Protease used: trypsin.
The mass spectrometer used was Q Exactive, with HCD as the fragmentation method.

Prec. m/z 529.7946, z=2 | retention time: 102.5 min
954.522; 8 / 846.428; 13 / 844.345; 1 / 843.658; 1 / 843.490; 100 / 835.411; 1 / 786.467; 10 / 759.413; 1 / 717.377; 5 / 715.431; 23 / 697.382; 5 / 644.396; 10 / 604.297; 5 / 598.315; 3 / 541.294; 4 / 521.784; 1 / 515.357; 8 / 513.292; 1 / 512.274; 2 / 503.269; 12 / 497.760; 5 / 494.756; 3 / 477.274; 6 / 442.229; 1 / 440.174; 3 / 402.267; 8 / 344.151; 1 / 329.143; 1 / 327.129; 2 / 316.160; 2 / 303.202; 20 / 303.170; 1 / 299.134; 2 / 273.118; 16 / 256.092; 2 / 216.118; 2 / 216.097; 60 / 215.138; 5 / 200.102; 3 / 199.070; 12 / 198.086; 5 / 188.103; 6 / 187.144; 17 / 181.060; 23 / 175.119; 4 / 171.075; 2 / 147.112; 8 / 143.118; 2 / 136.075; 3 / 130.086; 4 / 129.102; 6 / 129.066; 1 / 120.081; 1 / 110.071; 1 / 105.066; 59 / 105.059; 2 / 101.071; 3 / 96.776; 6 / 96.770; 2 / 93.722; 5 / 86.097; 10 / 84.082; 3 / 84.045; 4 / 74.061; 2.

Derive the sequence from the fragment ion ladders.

With a charge of 2+, the precursor at m/z 529.7946 amounts to 1057.575 Da as a neutral molecule.

y ladder from the C-terminus, baseline water + proton = 19.018:
y1 147.112: +128.094 = K
y? 303.202: +156.090 = maybe R, or G + V; order not shown
y? 402.267: +99.065 = V
y? 515.357: +113.090 = L/I
y? 644.396: +129.039 = E
y? 715.431: +71.035 = A
y? 786.467: +71.036 = A
y? 843.490: +57.023 = G
MH+ exceeds the last y ion by 215.09, corresponding to maybe N + T, or Q + S; order not shown

b ions, from the N-terminus, starting at a proton (1.007):
b2 216.097: +215.090 = maybe N + T, or Q + S; order not shown
b3 273.118: +57.021 = G
b4 344.151: +71.033 = A

Sequence with mass gaps: (215.090 Da)GAAELV(156.090 Da)K. L = Leu or Ile.

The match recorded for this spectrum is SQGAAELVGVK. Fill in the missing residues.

215.090: SQ, 215.091 by calculation
156.090: GV, 156.090 by calculation
Peptide mass: 1057.577 Da (calculated).

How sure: 99%
Annotated peaks:
- y1 +K, 147.112
- y3 +GV, 303.202
- y4 +V, 402.267
- y5 +L, 515.357
- y6 +E, 644.396
- y7 +A, 715.431
- y8 +A, 786.467
- y9 +G, 843.490
- b2 +SQ, 216.097
- b3 +G, 273.118
- b4 +A, 344.151
- y1-H2O, 129.102
- y1-NH3, 130.086
- y10-NH3, 954.522
- y10-H2O(2+), 477.274
- b2-H2O, 198.086
- b2-NH3, 199.070
- b3-NH3, 256.092
- b4-NH3, 327.129
- a2, 188.103
- a4, 316.160
- GA internal, 129.066
- GAA internal, 200.102
- GAAE internal, 329.143
- immonium E-H2O, 84.045
- immonium K-NH3, 84.082
- immonium L/I, 86.097
- immonium Q, 101.071